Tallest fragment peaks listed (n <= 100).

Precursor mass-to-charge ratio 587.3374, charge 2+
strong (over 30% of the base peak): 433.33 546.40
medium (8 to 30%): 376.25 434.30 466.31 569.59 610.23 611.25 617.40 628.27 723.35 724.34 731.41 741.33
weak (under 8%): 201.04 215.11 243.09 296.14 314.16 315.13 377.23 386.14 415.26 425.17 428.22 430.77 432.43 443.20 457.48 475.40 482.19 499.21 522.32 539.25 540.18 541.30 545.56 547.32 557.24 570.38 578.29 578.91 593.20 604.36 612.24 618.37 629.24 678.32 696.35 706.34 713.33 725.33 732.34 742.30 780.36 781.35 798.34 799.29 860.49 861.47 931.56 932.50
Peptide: EIAENALGK(tmt)
Certainty: almost certain
Lower-ranked matches: none
Modified residues: a TMT 6/10/11-plex tag on K9 | Calculated monoisotopic mass: 1172.6604 Da | Share of listed intensity explained: 83% | Source protein: Heterogeneous nuclear ribonucleoprotein H3 (HNRNPH3, P31942) | Protein positions: 68-76 | Precursor neutral mass: 1172.660 Da
Annotation: 433.33 (y2), 546.40 (y3), 610.23 (b6-H2O), 724.34 (b7-NH3), 741.33 (b7), 376.25 (y1), 628.27 (b6), 731.41 (y5), 617.40 (y4), 723.35 (b7-H2O), 434.30 (y2 isotope), 466.31 (y7^2+), 547.32 (y3 isotope), 578.29 (precursor-H2O^2+), 860.49 (y6), 742.30 (b7 isotope), 725.33 (b7-NH3 isotope), 931.56 (y7), 557.24 (b5), 781.35 (b8-NH3), 443.20 (b4), 540.18 (b5-NH3), 732.34 (y5 isotope), 798.34 (b8), 629.24 (b6 isotope), 539.25 (b5-H2O), 618.37 (y4 isotope), 780.36 (b8-H2O), 377.23 (y1 isotope), 932.50 (y7 isotope), 861.47 (y6 isotope), 799.29 (b8 isotope), 541.30 (b5-NH3 isotope)

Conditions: The sample derives from Homo sapiens. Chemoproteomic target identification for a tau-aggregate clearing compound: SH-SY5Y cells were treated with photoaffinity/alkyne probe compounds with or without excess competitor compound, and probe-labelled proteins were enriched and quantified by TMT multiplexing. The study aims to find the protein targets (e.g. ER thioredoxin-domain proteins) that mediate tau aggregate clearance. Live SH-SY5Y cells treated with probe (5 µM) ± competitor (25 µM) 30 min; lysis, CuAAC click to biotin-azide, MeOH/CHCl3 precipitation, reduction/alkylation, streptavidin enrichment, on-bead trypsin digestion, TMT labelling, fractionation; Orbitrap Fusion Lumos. Sample details: strain: SH-SY5Y; material: cell lysate; extract: streptavidin enrichment of probe-labelled proteins. Proteins were digested with trypsin. MS2 spectra: CID, acquired on Orbitrap Fusion Lumos. Fragment masses are of low resolution, good to about 0.5 m/z.